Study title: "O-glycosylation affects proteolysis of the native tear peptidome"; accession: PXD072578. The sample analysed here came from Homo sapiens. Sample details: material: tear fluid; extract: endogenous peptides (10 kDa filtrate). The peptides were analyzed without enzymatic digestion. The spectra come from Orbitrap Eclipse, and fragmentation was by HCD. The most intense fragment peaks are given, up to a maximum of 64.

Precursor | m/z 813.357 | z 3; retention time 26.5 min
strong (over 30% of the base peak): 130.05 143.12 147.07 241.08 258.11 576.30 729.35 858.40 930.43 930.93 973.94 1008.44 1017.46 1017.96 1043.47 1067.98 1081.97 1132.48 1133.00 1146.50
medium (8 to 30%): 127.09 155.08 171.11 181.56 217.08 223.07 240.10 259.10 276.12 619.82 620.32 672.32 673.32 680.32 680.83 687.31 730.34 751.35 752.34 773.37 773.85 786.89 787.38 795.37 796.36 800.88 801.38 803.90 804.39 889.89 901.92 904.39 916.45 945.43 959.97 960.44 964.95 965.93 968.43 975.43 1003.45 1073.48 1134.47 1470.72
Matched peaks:
130.05 → y1-NH3
143.12 → a2
147.07 → y1
171.11 → b2
217.08 → DT internal
258.11 → y2-H2O
276.12 → y2
672.32 → b13^2
729.35 → b7
751.35 → b15^2
800.88 → b16^2
801.38 → b16^2 isotope
858.40 → b17^2
901.92 → b18^2
930.43 → b19^2
930.93 → b19^2 isotope
964.95 → b20-H2O^2
973.94 → b20^2
1008.44 → b21-H2O^2
1017.46 → b21^2
1017.96 → b21^2 isotope
1043.47 → b10
1073.48 → b22-NH3^2
1081.97 → b22^2
1134.47 → y22^2
1146.50 → b23^2
Interpretation: AVADTRDQADGSRASVDSGSSEEQ (prob. 0.99)
Molecular formula: C93H152N32O45
Calculated mass: 2437.0589 Da
Protein: Polymeric immunoglobulin receptor (PIGR, P01833)
Protein's organism: Homo sapiens
Residues whose order the peaks leave open: A1-V2, A3-D7, Q8-D10, G11-R13, A14-S15